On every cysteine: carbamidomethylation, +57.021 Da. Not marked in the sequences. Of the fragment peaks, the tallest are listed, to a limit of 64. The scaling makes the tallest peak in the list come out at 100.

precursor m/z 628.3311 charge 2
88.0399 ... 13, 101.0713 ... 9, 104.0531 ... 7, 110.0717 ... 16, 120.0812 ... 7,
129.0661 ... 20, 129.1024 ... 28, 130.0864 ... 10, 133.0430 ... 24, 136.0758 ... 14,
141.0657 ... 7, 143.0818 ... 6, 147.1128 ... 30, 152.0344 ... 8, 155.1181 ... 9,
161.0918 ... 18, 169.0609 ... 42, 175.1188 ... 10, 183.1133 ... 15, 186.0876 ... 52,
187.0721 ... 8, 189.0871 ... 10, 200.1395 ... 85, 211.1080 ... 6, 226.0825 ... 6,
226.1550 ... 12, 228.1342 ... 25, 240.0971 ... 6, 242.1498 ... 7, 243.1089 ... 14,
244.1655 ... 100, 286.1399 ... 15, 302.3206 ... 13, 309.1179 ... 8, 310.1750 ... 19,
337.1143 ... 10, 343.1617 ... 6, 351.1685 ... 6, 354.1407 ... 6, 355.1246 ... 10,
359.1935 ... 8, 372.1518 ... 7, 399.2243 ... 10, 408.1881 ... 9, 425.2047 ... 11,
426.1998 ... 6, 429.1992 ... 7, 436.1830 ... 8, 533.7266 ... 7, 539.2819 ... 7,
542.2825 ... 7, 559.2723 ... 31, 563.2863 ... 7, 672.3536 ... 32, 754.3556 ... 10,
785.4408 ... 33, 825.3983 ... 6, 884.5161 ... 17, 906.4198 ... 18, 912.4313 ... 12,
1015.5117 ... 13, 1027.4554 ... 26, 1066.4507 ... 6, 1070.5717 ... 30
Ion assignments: 244.1655 is y2+ | 186.0876 is b2+ | 169.0609 is b2-NH3+ | 785.4408 is y7+ | 672.3536 is y6+ | 559.2723 is y5+ | 147.1128 is y1+ | 1070.5717 is y10+ | 129.1024 is y1-H2O+ | 884.5161 is y8+ | 286.1399 is int(GEV) | 243.1089 is b3+ | 88.0399 is immonium D | 226.1550 is y2-H2O+ | 399.2243 is int(GEVL) | 130.0864 is y1-NH3+ | 355.1246 is b4-NH3+ | 101.0713 is immonium Q | 359.1935 is y3+ | 187.0721 is int(GE) | 429.1992 is int(IAED) | 372.1518 is b4+ | 226.0825 is b3-NH3+ | 354.1407 is b4-H2O+
Putative peptide: GQGEVLIAEDPK
How sure: almost certain, 99%
Could also be: none in contention
Modifications: none
Elemental formula: C54H90N14O20
Intensity explained: 51%
Backbone bonds with an ion: 9 of 11
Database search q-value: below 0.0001
Order not shown by the fragments: G1-Q2, A8-E9

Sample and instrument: Sample organism: Giardia duodenalis assemblage B. The study tests how stable transfection with a plasmid expressing a foreign gene (E. coli glucuronidase A, GusA, with a puromycin resistance marker) changes the whole proteome of Giardia lamblia WBC6 trophozoites. Untransfected and GusA-transfected trophozoites were compared by label-free shotgun proteomics with three biological replicates each and three repeat injections. The sample: strain: WBC6; material: trophozoites; genotype: wild type (untransfected); medium: modified TYI-S-33. Protease: trypsin. MS2 spectra: HCD, acquired on Q Exactive HF.